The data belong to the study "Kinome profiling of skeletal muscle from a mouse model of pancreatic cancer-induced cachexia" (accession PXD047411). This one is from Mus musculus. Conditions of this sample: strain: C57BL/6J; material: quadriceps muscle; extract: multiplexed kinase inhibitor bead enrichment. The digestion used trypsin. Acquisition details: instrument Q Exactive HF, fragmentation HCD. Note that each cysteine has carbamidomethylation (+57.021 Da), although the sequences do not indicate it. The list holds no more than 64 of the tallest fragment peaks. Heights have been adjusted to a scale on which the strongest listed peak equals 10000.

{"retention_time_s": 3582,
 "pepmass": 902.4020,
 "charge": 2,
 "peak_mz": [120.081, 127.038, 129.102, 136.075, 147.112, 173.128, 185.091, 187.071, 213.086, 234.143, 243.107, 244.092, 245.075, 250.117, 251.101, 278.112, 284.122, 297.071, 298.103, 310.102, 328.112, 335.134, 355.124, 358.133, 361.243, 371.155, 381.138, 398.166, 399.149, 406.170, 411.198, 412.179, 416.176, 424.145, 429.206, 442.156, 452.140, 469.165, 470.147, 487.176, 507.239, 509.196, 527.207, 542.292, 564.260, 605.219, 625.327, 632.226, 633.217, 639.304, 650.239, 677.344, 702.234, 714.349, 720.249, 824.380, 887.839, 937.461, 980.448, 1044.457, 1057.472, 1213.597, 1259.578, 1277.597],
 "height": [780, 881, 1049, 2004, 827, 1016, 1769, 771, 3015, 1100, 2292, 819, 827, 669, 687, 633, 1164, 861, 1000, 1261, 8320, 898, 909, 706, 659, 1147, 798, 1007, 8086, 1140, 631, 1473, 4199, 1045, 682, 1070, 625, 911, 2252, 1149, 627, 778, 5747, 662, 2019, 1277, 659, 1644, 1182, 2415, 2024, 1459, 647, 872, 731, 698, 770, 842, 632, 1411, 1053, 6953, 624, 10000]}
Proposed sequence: DPEGQPGGELM(ox)LGGTDSK
Match probability: 99%
Runners-up: nothing close
Intensity explained: 50%
Backbone bonds with an ion: 10 of 17
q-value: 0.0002
Residues whose order the peaks leave open: D1-P2, E3-G4, P6-E9, G14-D16
Fragment matches:
1277.597 y13
399.149 b4
1213.597 y13-CH4SO
527.207 b5
213.086 b2
639.304 y13²⁺
564.260 y6
185.091 a2
412.179 int PEGQ
677.344 y7
284.122 int PEG
371.155 a4
234.143 y2
129.102 y1-H2O
937.461 y9
147.112 y1
244.092 int GGE
381.138 b4-H2O
509.196 b5-H2O
824.380 y8
507.239 y5
1259.578 y13-H2O